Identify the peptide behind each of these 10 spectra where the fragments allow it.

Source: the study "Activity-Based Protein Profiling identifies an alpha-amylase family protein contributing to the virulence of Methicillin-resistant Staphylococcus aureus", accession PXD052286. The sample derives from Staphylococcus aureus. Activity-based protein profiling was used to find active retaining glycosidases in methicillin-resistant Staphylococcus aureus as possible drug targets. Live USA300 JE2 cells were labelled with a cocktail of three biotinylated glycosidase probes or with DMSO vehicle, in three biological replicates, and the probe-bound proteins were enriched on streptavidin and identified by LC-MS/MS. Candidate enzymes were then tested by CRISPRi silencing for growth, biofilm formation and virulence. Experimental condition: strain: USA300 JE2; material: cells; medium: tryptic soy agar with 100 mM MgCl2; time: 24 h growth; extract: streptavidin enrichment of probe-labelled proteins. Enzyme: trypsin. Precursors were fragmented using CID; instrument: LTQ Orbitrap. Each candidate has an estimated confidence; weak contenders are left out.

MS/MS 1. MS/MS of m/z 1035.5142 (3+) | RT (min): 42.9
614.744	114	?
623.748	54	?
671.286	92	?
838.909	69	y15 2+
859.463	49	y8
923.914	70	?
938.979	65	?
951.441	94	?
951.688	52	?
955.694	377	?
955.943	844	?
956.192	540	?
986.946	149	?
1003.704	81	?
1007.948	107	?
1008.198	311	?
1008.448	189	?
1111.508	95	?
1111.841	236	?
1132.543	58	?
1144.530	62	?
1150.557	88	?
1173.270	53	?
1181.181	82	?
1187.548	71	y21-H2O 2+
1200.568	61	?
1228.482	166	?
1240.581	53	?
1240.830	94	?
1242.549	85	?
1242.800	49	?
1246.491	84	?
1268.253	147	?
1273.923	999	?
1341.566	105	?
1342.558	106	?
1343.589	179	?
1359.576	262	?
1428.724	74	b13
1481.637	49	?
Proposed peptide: VVITAQTINEETEPELYDAEGNLINNSK (0.60)

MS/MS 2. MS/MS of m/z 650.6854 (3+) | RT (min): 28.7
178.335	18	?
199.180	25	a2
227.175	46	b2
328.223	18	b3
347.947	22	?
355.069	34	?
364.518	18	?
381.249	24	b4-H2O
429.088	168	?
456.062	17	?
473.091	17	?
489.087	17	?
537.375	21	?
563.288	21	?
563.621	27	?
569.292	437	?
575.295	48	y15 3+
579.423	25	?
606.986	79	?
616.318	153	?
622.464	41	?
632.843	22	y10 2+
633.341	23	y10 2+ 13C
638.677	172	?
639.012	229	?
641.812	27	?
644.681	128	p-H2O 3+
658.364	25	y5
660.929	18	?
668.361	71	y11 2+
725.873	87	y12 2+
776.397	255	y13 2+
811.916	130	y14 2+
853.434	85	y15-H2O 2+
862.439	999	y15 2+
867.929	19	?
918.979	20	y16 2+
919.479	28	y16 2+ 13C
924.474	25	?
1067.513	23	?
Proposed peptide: LLTATDALQEHVNQQIR (0.99)
PTMs: none; Molecular formula: C83H140N26O28

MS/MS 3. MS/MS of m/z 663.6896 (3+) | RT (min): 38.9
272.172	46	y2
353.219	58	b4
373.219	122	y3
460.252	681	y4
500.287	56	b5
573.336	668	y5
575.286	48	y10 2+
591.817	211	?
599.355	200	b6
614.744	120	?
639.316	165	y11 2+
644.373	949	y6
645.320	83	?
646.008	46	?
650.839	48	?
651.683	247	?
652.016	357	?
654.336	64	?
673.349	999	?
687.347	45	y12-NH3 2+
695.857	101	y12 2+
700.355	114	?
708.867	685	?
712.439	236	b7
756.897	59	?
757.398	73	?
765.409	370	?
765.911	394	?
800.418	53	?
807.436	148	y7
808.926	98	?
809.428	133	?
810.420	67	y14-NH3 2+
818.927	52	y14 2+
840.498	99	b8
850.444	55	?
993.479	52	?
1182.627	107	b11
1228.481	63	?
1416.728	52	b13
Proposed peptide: APAIFVIQNNNYAISTPR (0.99)
PTMs: none; Molecular formula: C90H141N25O26

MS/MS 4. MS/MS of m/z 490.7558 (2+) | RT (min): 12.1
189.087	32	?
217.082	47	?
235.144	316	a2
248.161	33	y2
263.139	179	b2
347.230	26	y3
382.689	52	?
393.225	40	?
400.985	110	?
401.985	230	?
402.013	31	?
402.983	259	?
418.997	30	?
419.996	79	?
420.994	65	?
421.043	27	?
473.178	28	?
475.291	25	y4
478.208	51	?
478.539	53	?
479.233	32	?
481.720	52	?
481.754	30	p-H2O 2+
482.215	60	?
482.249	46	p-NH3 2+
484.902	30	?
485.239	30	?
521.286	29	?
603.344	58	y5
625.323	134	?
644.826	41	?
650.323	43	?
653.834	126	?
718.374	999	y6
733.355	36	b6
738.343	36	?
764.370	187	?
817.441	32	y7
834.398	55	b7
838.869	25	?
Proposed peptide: YVDQQVTK (0.99)
PTMs: none; Molecular formula: C43H69N11O15

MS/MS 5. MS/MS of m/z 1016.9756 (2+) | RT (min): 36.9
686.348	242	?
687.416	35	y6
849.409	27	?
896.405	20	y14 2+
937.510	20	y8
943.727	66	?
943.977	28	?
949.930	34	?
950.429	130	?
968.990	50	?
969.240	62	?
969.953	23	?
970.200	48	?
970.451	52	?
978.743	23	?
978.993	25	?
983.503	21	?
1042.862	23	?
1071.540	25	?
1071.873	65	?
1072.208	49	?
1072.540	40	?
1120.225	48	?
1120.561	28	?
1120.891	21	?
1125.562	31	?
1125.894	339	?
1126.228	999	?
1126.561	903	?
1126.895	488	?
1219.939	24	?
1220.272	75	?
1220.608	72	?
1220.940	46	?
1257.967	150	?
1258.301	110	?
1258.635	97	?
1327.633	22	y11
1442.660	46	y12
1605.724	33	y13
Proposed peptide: VAAWYDNEM(ox)SYTAQLVR (0.90)
PTMs: oxidation on M9; Molecular formula: C90H133N23O29S

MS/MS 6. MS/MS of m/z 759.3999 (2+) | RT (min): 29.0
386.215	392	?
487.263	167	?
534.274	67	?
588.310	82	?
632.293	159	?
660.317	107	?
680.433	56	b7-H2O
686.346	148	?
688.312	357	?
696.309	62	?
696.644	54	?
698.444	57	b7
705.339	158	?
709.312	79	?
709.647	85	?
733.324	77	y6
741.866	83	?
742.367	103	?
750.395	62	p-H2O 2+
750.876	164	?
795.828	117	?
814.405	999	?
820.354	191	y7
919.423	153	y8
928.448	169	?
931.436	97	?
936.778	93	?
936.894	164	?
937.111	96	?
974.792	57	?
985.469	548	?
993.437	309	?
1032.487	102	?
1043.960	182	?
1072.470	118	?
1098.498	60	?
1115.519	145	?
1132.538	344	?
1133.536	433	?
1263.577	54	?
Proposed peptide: GITITIVSNNNESR (0.90)
PTMs: none; Molecular formula: C62H108N20O24

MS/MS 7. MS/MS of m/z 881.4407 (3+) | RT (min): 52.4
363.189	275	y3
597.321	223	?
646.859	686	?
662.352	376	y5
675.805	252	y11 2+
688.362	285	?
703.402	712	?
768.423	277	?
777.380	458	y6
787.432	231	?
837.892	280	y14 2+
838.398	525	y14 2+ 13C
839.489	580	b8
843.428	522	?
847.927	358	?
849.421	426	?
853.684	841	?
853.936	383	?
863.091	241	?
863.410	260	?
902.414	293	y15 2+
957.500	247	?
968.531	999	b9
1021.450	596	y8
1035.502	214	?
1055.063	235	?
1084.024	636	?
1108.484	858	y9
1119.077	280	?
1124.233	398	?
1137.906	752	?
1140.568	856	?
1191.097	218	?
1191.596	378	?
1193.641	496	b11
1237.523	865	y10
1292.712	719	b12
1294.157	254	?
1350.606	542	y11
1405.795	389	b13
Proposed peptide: LPSVSLLEEPQVIESDEDWITDK (0.90)
PTMs: none; Molecular formula: C117H184N26O43

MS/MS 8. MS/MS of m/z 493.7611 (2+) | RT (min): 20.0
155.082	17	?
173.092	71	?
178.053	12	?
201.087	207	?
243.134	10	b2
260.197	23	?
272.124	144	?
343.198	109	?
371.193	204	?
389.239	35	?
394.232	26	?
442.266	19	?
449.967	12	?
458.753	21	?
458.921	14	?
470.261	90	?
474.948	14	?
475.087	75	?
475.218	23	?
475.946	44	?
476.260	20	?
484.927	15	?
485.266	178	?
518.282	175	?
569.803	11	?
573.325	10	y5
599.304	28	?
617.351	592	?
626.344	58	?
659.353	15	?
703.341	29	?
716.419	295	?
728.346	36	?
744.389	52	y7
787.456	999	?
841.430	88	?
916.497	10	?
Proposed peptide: LEGNPLTDK (0.90)
PTMs: none; Molecular formula: C42H71N11O16

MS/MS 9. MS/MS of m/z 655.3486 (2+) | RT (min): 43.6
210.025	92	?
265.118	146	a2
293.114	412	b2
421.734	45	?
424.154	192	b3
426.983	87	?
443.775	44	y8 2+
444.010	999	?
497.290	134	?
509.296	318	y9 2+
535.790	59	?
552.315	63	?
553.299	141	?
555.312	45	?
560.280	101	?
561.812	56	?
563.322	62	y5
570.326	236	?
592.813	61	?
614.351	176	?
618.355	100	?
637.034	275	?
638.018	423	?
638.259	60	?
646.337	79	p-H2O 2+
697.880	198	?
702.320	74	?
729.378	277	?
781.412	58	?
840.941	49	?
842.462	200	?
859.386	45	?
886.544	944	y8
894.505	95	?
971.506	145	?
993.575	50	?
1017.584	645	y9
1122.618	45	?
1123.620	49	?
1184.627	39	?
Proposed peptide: YEMPIIMLTAK (0.90)
PTMs: none; Molecular formula: C60H100N12O16S2

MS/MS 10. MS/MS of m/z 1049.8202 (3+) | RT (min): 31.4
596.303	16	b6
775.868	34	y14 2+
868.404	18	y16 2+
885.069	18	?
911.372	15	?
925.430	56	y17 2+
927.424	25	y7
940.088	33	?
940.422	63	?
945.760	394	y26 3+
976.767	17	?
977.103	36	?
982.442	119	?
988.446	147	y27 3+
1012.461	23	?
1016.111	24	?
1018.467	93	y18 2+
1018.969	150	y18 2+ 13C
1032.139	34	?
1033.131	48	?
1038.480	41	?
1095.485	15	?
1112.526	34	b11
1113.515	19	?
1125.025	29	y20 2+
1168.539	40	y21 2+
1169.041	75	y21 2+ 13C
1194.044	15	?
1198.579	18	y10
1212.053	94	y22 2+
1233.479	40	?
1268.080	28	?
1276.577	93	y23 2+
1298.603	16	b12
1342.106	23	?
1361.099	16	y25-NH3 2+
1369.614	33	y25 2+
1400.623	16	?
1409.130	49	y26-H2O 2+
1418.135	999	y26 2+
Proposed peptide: LAQPGEESSNVWNNAGTGHSALC(cam)ELNYTK (0.90)
PTMs: carbamidomethylation on C23; Molecular formula: C133H203N39O48S